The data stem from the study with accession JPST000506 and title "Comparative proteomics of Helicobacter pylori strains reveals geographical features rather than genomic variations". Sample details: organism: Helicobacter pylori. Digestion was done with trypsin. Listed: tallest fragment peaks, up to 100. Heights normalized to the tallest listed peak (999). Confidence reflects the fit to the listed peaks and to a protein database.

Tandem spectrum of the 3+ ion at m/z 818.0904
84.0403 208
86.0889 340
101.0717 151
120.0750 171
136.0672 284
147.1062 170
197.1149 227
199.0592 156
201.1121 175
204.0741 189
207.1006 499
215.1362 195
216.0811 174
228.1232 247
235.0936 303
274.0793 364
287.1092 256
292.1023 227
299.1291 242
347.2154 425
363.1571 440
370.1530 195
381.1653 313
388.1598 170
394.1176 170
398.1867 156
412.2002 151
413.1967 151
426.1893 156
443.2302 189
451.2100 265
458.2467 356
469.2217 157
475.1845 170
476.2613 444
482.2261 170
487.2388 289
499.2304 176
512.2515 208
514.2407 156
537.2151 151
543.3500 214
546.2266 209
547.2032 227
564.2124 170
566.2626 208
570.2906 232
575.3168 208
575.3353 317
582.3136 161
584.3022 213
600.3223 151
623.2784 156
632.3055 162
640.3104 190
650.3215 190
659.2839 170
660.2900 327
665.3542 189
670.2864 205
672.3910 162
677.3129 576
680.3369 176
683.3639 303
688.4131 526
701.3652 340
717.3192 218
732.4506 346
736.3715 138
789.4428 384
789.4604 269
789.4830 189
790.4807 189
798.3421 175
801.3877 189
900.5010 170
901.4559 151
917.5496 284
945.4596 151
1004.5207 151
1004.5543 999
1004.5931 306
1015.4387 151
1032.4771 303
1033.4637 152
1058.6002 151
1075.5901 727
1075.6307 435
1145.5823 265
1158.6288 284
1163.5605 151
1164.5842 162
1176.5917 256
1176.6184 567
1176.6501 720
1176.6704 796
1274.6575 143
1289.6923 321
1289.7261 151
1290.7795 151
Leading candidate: AYQSNIGGATSLITASQTLVESLK
ID confidence: uncertain
Other contenders: AYQSNIGGTASLITASQTLVESLK, uncertain
The evidence is split between these peptides.
Fragment annotation for the leading candidate: 476.26: y4, 575.34: y5, 688.41: y6, 789.46: y7, 1004.55: y9, 1075.59: y10, 1176.65: y11, 1289.73: y12, 363.16: b3, 677.31: b6, 1163.56: b12, 900.50: y8-17, 1158.63: y11-18, 546.23: b5-18, 547.20: b5-17, 660.29: b6-17, 717.32: b7-17, 1032.48: b11-18, 1033.46: b11-17, 101.07: imm. Q